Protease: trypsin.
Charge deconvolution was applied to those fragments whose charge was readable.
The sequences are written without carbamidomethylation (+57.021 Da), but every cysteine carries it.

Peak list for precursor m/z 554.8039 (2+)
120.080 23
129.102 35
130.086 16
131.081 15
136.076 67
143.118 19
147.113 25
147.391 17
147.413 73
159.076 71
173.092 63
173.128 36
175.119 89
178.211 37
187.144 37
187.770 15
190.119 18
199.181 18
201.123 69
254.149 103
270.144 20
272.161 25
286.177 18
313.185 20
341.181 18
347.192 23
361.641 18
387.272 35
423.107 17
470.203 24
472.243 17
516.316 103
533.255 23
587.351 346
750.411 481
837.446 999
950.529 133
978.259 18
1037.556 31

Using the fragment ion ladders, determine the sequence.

Charge 2+ and m/z 554.8039 put the neutral mass of the precursor at 1107.593 Da.

y series | from C-terminus | start H2O + H+ (19.018):
y1 175.119: +156.101 = R
y3 387.272: +212.153 = possibly L/I + V (order not shown)
y4 516.316: +129.044 = E
y5 587.351: +71.035 = A
y6 750.411: +163.060 = Y
y7 837.446: +87.035 = S
y8 950.529: +113.083 = L/I
y9 1037.556: +87.027 = S
MH+ minus the last y ion: 71.04 = A

b ions: N-terminus first, starting mass one proton (1.007):
b2 159.076: +158.069 = possibly A + S, or G + T (order not shown)
b3 272.161: +113.085 = L/I

What the steps support is ASLSYAE<gap 212.153>R; they leave the rest open. Any L could be I.

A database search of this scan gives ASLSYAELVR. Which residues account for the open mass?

212.153 = LV (calculated 212.152)
Peptide mass: 1107.592 Da (calculated).

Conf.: near certain
Fragment matches:
ion	m/z
a2	131.081
imm Y	136.076
b2	159.076
int SL-CO	173.128
y1	175.119
int SL	201.123
b3-H2O	254.149
b3	272.161
b4-H2O	341.181
y3	387.272
y4	516.316
y5	587.351
y6	750.411
y7	837.446
y8	950.529
y9	1037.556